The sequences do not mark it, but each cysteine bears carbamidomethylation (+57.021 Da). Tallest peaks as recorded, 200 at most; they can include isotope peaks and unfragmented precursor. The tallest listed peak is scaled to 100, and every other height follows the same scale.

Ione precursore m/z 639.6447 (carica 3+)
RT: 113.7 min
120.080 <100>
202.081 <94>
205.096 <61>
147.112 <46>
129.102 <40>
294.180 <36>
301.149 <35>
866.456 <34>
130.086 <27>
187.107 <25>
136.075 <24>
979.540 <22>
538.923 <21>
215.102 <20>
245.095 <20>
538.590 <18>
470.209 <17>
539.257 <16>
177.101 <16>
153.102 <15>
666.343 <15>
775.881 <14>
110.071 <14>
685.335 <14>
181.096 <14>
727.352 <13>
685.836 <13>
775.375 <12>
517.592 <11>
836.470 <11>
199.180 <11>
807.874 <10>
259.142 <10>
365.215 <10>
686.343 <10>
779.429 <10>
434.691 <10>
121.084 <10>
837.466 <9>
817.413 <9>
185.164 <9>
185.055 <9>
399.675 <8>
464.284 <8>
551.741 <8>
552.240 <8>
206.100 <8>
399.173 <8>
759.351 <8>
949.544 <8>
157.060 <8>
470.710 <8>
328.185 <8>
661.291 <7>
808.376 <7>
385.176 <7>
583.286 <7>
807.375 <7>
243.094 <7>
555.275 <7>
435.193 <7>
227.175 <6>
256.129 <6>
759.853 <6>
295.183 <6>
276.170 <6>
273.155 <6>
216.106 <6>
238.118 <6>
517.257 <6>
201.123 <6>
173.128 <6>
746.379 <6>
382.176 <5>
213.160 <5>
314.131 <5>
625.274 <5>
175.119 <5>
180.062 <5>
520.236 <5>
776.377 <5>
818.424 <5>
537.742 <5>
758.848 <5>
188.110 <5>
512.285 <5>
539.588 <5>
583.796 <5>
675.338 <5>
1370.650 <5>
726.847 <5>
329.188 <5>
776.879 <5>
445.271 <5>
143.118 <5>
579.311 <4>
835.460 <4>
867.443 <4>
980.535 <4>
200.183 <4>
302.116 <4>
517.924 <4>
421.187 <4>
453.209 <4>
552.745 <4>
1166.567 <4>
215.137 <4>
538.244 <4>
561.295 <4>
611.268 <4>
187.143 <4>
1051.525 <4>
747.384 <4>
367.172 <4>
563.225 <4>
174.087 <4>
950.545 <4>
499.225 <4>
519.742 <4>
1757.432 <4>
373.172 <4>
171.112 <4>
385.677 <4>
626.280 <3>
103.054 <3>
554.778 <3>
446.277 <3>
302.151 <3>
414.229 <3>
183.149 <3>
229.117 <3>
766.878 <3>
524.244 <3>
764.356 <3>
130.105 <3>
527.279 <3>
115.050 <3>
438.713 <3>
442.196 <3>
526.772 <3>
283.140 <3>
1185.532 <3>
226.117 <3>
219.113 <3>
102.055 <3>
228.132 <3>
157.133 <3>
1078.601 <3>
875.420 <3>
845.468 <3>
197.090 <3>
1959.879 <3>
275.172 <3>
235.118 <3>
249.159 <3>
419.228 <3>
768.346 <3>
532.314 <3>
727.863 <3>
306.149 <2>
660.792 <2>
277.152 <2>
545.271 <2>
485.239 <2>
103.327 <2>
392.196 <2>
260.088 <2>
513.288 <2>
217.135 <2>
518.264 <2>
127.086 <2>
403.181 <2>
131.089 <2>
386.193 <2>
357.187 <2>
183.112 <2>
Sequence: FGVPM(ox)GFGGPHAAYFAFK (very high, 99%)
Molecular formula: C94H125N21O21S | Calculated mass: 1915.9080 Da | Share of listed intensity explained: 39% | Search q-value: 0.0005
Peak annotations:
ion	m/z
y1	147.112
y2	294.180
y3	365.215
y3 2+	183.112
y4	512.285
y5	675.338
y6	746.379
y7	817.413
y9	1051.525
y10 2+	554.778
y11 2+	583.286
y13 2+	685.335
y14 2+	758.848
y15 2+	807.375
b2	205.096
y1-H2O	129.102
y1-NH3	130.086
y2-NH3	277.152
y14-CH4SO 2+	726.847
y15-CH4SO 2+	775.375
a2	177.101
a3	276.170
PM(ox)G internal	302.116
AAYF internal	453.209
PM(ox)GFGG internal	563.225
Imm-H	110.071
Imm-F	120.080
Imm-Y	136.075
Imm-F isotope	121.084
y1-H2O isotope	130.105
y1-NH3 isotope	131.089
b2 isotope	206.100
y2 isotope	295.183
y4 isotope	513.288
y13 2+ isotope	685.836
y13 2+ 2nd isotope	686.343
y6 isotope	747.384
y14 2+ isotope	759.351
y14 2+ 2nd isotope	759.853
y15-CH4SO 2+ isotope	775.881
y15-CH4SO 2+ 2nd isotope	776.377
y15-CH4SO 2+ 3rd isotope	776.879
y15 2+ isotope	807.874
y15 2+ 2nd isotope	808.376
y7 isotope	818.424

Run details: The peptides come from proteins digested with trypsin. Fragmentation: HCD; instrument: Q Exactive.